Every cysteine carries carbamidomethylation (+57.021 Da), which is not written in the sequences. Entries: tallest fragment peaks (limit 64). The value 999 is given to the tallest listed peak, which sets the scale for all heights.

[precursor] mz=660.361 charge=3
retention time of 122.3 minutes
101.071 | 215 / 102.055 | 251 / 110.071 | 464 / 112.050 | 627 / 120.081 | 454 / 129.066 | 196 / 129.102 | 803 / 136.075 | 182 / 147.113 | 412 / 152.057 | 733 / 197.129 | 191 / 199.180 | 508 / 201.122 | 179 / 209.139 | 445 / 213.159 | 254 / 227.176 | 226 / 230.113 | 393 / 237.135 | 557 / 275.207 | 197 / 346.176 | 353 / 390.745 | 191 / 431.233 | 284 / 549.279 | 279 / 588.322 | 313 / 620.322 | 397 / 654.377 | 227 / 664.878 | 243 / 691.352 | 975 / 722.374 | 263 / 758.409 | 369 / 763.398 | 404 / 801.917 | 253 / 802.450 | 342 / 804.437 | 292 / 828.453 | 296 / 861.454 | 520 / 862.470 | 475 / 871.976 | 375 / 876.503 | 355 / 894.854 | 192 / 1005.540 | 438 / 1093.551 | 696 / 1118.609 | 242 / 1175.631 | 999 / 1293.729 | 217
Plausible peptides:
* HVSPAGAAIGLELDEIMKK 0.99
Modifications: none
Elemental formula: C87H147N23O27S
Intensity explained: 58%
Observed mass: 1978.061 Da
Annotated peaks: {"147.11": "y1+ +K", "275.21": "y2+ +K", "763.40": "y6+", "876.50": "y7+ +L", "1005.54": "y8+ +E", "1118.61": "y9+ +L", "1175.63": "y10+ +G", "588.32": "y10++", "828.45": "y16++", "871.98": "y17++ +S", "237.14": "b2+ +HV", "549.28": "b6+", "620.32": "b7+ +A", "691.35": "b8+ +A", "346.18": "b8++", "804.44": "b9+ +I", "861.45": "b10+ +G", "431.23": "b10++", "129.10": "y1-H2O+", "209.14": "a2+", "101.07": "int. AG-CO", "129.07": "int. AG", "102.06": "E immonium", "110.07": "H immonium"}

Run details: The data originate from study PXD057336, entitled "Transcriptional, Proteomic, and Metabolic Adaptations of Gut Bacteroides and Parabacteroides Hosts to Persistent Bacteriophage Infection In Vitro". For digestion, trypsin was used. The peptide ions were fragmented by HCD; the mass spectrometer was Orbitrap Exploris 480.